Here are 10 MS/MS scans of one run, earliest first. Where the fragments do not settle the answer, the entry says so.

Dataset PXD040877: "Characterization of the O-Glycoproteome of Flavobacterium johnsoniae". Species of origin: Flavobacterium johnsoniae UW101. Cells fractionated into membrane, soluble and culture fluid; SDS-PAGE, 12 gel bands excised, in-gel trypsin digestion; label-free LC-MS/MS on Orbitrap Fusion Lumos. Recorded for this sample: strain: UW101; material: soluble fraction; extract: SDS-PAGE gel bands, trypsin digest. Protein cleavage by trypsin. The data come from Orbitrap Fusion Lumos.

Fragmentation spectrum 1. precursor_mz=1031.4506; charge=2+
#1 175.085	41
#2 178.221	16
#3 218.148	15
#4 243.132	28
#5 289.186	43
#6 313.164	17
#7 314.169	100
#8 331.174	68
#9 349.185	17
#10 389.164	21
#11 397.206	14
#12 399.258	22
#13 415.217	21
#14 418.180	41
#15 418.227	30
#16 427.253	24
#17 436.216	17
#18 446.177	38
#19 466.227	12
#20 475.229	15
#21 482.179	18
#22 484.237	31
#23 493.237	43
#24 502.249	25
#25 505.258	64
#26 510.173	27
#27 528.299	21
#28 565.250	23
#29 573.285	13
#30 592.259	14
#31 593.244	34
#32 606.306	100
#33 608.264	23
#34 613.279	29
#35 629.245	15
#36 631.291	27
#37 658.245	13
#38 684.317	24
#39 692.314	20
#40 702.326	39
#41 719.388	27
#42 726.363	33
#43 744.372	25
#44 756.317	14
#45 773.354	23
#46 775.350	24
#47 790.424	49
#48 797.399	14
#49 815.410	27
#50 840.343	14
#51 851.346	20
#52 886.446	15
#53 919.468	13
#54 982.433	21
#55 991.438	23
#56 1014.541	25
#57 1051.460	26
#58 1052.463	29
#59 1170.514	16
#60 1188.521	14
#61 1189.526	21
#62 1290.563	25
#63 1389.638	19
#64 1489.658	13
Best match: QM(ox)GGHFVTHSLNEDGSW(ox)K [35%]; or QMGGH(ox)FVTHSLNEDGSW(ox)K [5%]
Peak annotations for the first candidate: 331.174 y2-H2O, 349.185 y2, 436.216 y3, 475.229 y4-H2O, 493.237 y4, 510.173 b5-NH3, 608.264 y5, 851.346 y7, 1051.460 y9, 1052.463 y9 13C, 1170.514 y10-H2O, 1188.521 y10

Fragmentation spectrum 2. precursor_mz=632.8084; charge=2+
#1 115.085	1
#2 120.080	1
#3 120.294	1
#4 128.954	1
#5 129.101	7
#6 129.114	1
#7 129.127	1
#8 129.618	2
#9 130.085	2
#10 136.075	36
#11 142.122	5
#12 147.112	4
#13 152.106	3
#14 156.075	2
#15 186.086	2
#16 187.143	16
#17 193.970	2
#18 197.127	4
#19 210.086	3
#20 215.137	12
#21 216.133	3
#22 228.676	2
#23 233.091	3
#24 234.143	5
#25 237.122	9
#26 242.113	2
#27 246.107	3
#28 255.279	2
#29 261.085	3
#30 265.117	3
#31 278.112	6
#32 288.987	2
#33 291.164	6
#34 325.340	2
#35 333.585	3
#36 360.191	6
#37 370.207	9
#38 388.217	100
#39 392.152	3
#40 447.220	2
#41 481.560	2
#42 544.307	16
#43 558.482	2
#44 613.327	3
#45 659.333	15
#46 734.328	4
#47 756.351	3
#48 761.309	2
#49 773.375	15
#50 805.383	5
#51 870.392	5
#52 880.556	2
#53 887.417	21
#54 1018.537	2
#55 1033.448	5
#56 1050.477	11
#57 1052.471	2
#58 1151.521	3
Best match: LTYNNN(deam)GVPGSK [99%]
Modifications: deamidation on N6
Elemental formula: C54H85N15O20
Share of listed intensity explained: 82%
Taxon: Flavobacterium johnsoniae
Stretches of unproven order: G7-V8
Peak annotations: 129.101 y1-H2O, 130.085 y1-NH3, 136.075 imm(Y), 147.112 y1, 187.143 a2, 197.127 b2-H2O, 215.137 b2, 216.133 y2-H2O, 234.143 y2, 237.122 internal TY-CO, 242.113 internal PGS, 265.117 internal TY, 278.112 internal YN, 291.164 y3, 360.191 b3-H2O, 370.207 y4-H2O, 388.217 y4, 392.152 internal YNN, 544.307 y6, 659.333 y7, 756.351 y8-NH3, 761.309 b7-NH3, 773.375 y8, 870.392 y9-NH3, 887.417 y9, 1033.448 y10-NH3, 1050.477 y10, 1151.521 y11

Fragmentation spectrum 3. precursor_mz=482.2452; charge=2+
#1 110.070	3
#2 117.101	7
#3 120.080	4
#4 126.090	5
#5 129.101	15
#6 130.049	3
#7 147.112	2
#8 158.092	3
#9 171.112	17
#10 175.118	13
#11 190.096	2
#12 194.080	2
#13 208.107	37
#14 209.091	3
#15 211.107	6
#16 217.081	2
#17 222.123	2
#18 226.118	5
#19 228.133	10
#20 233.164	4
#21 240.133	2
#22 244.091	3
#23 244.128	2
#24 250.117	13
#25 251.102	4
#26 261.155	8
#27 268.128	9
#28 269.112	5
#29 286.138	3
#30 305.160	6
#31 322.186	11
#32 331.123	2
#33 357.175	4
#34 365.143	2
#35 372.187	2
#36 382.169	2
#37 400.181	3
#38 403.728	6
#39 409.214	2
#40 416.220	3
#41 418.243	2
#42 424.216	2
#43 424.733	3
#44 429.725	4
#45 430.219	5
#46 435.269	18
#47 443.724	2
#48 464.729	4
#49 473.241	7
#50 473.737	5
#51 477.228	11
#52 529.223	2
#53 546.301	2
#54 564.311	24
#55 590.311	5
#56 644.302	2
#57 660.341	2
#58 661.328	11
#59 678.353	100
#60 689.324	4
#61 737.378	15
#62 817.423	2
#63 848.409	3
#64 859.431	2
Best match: (ac)-DKNELFR [90%]
Modifications: acetylation on the N-terminus
Elemental formula: C42H66N12O14
Share of listed intensity explained: 53%
Taxon: Flavobacterium johnsoniae
Stretches of unproven order: none
Peak annotations: 120.080 imm(F), 130.049 a1, 158.092 y1-NH3, 175.118 y1, 244.091 internal NE, 268.128 b2-H2O, 269.112 b2-NH3, 286.138 b2, 305.160 y2-NH3, 322.186 y2, 357.175 internal NEL, 372.187 a3, 382.169 b3-H2O, 400.181 b3, 403.728 y6(2+), 418.243 y3-NH3, 435.269 y3, 473.241 precursor-H2O(2+), 473.737 precursor-NH3(2+), 529.223 b4, 546.301 y4-H2O, 564.311 y4, 660.341 y5-H2O, 661.328 y5-NH3, 678.353 y5

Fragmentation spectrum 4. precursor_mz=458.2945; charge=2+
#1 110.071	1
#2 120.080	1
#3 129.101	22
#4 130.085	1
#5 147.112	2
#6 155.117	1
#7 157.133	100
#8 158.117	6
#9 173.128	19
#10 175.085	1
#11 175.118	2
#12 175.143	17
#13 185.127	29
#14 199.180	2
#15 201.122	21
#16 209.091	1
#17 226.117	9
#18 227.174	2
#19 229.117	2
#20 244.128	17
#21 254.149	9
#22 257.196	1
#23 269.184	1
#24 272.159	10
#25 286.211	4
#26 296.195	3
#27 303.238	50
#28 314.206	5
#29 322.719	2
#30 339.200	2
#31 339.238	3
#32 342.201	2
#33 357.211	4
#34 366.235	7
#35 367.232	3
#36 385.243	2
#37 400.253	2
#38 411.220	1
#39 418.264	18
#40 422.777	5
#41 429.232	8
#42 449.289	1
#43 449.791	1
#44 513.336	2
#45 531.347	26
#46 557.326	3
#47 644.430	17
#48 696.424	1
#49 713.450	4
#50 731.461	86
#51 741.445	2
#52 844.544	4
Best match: ALSLIDKK(me2) [75%]; or ALSLIDK(me2)K [10%]
Taxon: Flavobacterium johnsoniae
Peak annotations for the first candidate: 157.133 a2, 158.117 y1-NH3, 173.128 internal LS-CO, 175.143 y1, 185.127 b2, 199.180 internal LI-CO, 201.122 internal LS, 227.174 internal LI, 229.117 internal ID, 244.128 internal DK, 254.149 b3-H2O, 272.159 b3, 286.211 y2-NH3, 303.238 y2, 314.206 y5-NH3(2+), 322.719 y5(2+), 342.201 internal LID, 357.211 internal IDK, 366.235 y6(2+), 367.232 b4-H2O, 385.243 b4, 400.253 y3-H2O, 418.264 y3, 422.777 y7(2+), 429.232 internal SLID, 449.289 precursor-H2O(2+), 449.791 precursor-H2O(2+) 13C, 513.336 y4-H2O, 531.347 y4, 644.430 y5, 713.450 y6-H2O, 731.461 y6, 741.445 b7, 844.544 y7

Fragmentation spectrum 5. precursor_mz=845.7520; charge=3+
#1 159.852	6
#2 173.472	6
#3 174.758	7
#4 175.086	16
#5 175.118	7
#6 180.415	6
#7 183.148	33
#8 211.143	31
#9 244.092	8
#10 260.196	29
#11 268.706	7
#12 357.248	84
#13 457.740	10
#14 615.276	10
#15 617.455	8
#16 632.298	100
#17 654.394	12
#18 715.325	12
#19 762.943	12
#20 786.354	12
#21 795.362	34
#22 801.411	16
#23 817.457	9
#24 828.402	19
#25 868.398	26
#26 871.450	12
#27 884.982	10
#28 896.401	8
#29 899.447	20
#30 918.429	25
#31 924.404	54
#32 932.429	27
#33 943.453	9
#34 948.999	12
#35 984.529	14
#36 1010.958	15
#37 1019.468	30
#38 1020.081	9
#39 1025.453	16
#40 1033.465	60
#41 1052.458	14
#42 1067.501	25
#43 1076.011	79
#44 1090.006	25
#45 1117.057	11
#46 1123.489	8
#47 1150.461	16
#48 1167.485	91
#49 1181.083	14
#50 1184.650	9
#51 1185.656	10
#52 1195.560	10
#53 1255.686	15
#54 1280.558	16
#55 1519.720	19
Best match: RTTTGDYEQDLAGGNRQW(ox)IPLK [75%]
Peak annotations: 183.148 internal IP-CO, 211.143 internal IP, 244.092 internal QD, 260.196 y2, 357.248 y3, 615.276 b6-NH3, 632.298 b6, 795.362 b7, 868.398 b16(2+), 896.401 a8, 924.404 b8, 932.429 b17(2+), 1033.465 b18(2+), 1052.458 b9, 1090.006 b19(2+), 1150.461 b10-NH3, 1167.485 b10, 1181.083 y21-H2O(2+), 1184.650 y10, 1185.656 y10 13C, 1255.686 y11

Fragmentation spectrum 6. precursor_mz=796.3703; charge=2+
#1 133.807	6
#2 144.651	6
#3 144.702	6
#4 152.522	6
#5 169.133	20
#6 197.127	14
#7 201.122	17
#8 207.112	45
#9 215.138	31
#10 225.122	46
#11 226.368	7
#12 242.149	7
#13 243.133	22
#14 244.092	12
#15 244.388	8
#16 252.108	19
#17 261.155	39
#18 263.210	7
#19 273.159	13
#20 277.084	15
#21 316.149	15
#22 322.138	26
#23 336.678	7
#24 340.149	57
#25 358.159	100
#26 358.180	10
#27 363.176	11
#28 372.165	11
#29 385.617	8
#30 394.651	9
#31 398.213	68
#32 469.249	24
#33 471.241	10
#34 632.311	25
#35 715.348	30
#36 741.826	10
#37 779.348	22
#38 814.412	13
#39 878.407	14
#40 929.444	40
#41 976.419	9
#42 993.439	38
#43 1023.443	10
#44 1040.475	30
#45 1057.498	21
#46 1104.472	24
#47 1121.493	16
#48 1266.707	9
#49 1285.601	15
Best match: (ac)-LSDLQDVM(ox)YAHNK [90%]
Modifications: acetylation on the N-terminus and oxidation on M8
Elemental formula: C68H106N18O24S
Share of listed intensity explained: 69%
Taxon: Flavobacterium johnsoniae
Stretches of unproven order: L1-S2, N12-K13
Peak annotations: 215.138 a2, 225.122 b2-H2O, 242.149 internal LQ, 243.133 b2, 244.092 internal QD, 252.108 internal HN, 261.155 y2, 316.149 internal SDL, 340.149 b3-H2O, 358.159 b3, 372.165 internal YAH, 398.213 y3, 469.249 y4, 471.241 b4, 632.311 y5, 715.348 y6-CH4SO, 779.348 y6, 814.412 y7-CH4SO, 878.407 y7, 929.444 y8-CH4SO, 976.419 y8-NH3, 993.439 y8, 1057.498 y9-CH4SO, 1104.472 y9-NH3, 1121.493 y9

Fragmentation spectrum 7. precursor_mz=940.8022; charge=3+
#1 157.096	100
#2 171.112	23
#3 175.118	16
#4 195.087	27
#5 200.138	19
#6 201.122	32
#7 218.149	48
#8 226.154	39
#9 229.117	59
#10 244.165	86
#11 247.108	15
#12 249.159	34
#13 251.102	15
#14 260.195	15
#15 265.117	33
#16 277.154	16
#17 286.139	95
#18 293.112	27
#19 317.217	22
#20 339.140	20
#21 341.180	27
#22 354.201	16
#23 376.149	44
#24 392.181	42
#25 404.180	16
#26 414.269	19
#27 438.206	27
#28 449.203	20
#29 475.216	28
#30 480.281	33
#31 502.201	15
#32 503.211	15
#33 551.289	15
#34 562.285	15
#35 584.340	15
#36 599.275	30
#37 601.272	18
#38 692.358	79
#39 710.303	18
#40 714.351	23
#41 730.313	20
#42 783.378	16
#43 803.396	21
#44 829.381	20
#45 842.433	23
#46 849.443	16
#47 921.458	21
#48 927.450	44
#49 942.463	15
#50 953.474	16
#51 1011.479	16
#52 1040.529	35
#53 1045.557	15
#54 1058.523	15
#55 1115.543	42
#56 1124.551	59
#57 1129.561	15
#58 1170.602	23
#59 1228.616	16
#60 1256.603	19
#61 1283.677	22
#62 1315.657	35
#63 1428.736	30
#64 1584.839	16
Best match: GVEYLDLYSGHGVISIGHTQPDYVAK isolated at M+2 [99%]
Modifications: none
Elemental formula: C128H192N32O40
Share of listed intensity explained: 43%
Taxon: Flavobacterium johnsoniae
Stretches of unproven order: G1-V2, D6-H11, G12-V13, T19-Q20, P21-D22, A25-K26
Peak annotations: 157.096 b2, 200.138 y2-H2O, 201.122 y2-NH3, 218.149 y2, 286.139 b3, 317.217 y3, 339.140 internal SGHG, 376.149 internal PDY, 392.181 internal VEY, 449.203 b4, 475.216 internal PDYV, 480.281 y4, 562.285 b5, 692.358 y6, 803.396 y7-NH3, 921.458 y8, 1058.523 y9, 1115.543 y10, 1228.616 y11, 1315.657 y12, 1428.736 y13, 1584.839 y15

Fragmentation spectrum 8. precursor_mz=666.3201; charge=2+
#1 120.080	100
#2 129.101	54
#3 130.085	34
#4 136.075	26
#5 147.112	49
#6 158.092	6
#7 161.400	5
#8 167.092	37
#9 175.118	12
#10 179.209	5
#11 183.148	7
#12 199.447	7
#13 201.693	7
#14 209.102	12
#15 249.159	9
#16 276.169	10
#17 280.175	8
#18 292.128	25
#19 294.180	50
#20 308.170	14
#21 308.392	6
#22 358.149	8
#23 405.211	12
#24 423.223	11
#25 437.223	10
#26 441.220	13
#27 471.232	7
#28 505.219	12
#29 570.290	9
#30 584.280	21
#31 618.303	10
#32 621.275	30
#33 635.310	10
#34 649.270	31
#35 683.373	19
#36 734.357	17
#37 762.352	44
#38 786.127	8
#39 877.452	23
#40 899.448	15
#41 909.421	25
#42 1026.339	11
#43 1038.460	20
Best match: SGFYH(cam)LFEFK [90%]
Modifications: carbamidomethylation on H5
Elemental formula: C66H86N14O16
Share of listed intensity explained: 79%
Taxon: Flavobacterium johnsoniae
Stretches of unproven order: S1-F3
Peak annotations: 120.080 imm(F), 129.101 y1-H2O, 130.085 y1-NH3, 136.075 imm(Y), 147.112 y1, 276.169 y2-H2O, 280.175 internal H(cam)L-CO, 292.128 b3, 294.180 y2, 308.170 internal H(cam)L, 358.149 internal YH(cam), 405.211 y3-H2O, 423.223 y3, 471.232 internal YH(cam)L, 505.219 internal FYH(cam), 570.290 y4, 584.280 internal H(cam)LFE, 618.303 internal FYH(cam)L, 621.275 a5, 649.270 b5, 683.373 y5, 734.357 a6, 762.352 b6, 877.452 y6, 909.421 b7, 1038.460 b8

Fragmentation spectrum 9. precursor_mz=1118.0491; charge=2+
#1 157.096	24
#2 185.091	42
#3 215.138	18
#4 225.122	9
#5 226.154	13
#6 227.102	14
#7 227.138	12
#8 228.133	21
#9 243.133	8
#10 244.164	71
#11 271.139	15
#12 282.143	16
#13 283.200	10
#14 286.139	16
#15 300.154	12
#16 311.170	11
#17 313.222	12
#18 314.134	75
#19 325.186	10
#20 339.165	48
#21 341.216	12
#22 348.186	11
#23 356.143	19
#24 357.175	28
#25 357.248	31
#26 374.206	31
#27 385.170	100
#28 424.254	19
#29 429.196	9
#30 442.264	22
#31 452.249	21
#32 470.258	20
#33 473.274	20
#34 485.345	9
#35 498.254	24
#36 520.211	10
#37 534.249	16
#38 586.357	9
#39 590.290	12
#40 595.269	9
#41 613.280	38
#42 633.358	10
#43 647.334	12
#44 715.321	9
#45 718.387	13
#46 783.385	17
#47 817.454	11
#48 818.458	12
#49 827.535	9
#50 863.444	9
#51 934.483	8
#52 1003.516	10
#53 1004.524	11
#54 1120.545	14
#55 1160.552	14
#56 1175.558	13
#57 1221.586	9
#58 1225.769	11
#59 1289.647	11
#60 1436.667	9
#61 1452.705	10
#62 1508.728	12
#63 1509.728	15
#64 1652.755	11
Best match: EIGGLLSETNTGEATEFEIPK [99%]
Modifications: none
Elemental formula: C97H155N23O37
Share of listed intensity explained: 36%
Taxon: Flavobacterium johnsoniae
Stretches of unproven order: E1-I2, S7-N10, G12-E13, T15-E16, F17-E18, P20-K21
Peak annotations: 215.138 a2, 225.122 b2-H2O, 226.154 y2-H2O, 227.138 y2-NH3, 228.133 internal IGG, 243.133 b2, 244.164 y2, 282.143 b3-H2O, 300.154 b3, 339.165 b4-H2O, 341.216 internal IGGL, 357.175 b4, 357.248 y3, 442.264 a5, 452.249 b5-H2O, 470.258 b5, 633.358 y5, 863.444 y7, 934.483 y8, 1120.545 y10, 1221.586 y11, 1652.755 y15

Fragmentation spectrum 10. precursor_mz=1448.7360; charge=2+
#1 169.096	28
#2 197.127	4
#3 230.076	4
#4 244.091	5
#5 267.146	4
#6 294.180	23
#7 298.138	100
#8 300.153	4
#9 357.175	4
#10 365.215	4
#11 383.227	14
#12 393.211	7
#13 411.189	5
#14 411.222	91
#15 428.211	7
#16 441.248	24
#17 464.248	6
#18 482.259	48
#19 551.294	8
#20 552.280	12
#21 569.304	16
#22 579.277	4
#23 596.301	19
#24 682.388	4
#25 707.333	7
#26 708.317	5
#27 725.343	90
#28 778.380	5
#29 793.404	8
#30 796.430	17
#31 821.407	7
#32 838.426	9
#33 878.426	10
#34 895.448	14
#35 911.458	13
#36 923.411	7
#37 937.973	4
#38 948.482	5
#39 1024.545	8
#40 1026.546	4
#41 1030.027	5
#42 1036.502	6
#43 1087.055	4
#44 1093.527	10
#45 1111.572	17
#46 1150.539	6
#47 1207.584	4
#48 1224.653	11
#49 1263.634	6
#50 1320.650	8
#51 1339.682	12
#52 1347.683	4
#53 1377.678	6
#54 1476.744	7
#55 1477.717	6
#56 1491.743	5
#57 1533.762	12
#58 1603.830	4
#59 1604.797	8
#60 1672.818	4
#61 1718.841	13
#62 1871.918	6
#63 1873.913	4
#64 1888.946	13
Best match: (+26)-AAELANELGLGINAGHDLSLDNIQFFK [90%]
Modifications: an acetaldehyde adduct on the N-terminus
Share of listed intensity explained: 85%
Taxon: Flavobacterium johnsoniae
Stretches of unproven order: A1-A2, G11-I12, F26-K27
Peak annotations: 169.096 b2, 230.076 internal DN, 244.091 internal NE, 294.180 y2, 298.138 b3, 300.153 internal ELG, 357.175 internal NEL, 383.227 a4, 393.211 b4-H2O, 411.222 b4, 428.211 internal ELAN, 441.248 y3, 464.248 b5-H2O, 482.259 b5, 551.294 y4-H2O, 552.280 y4-NH3, 569.304 y4, 579.277 b6-NH3, 596.301 b6, 682.388 y5, 707.333 b7-H2O, 708.317 b7-NH3, 725.343 b7, 796.430 y6, 821.407 b8-NH3, 838.426 b8, 878.426 b9-NH3, 895.448 b9, 911.458 y7, 1024.545 y8, 1030.027 y19(2+), 1111.572 y9, 1224.653 y10, 1339.682 y11, 1476.744 y12, 1533.762 y13, 1604.797 y14, 1672.818 b17, 1718.841 y15, 1871.918 y17-NH3, 1888.946 y17